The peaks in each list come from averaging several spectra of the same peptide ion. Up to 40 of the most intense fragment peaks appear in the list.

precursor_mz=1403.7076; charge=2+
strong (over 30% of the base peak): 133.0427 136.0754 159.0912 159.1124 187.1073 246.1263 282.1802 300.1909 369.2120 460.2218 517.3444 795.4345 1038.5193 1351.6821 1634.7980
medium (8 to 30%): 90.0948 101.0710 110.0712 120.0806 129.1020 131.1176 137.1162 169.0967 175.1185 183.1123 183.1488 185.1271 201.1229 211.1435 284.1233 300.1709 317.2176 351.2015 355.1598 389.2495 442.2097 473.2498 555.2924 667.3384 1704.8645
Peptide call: SVLC(+57.02)IGGSWLVPADALEAGDYDRITK (90%)
Matched intensity: 64%
Cleavages seen: 8 of 25
Protein: KHG/KDPG aldolase (eda, P0A955)
Protein positions: 177-202
Taxon: Escherichia coli
Annotated peaks:
y1-18	129.1020
immonium C(cam)	133.0427
immonium Y	136.0754
immonium W	159.0912
a2	159.1124
b2-18	169.0967
AL internal	185.1271
b2	187.1073
b3-18	282.1802
PAD internal	284.1233
WL internal	300.1709
b3	300.1909
PADA internal	355.1598
b4-18	442.2097
b4	460.2218
y4	517.3444
b5-18	555.2924
y6	795.4345
y9	1038.5193
y12	1351.6821
y15	1634.7980

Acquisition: This sample is of Escherichia coli origin. MS2 fragmentation method: HCD.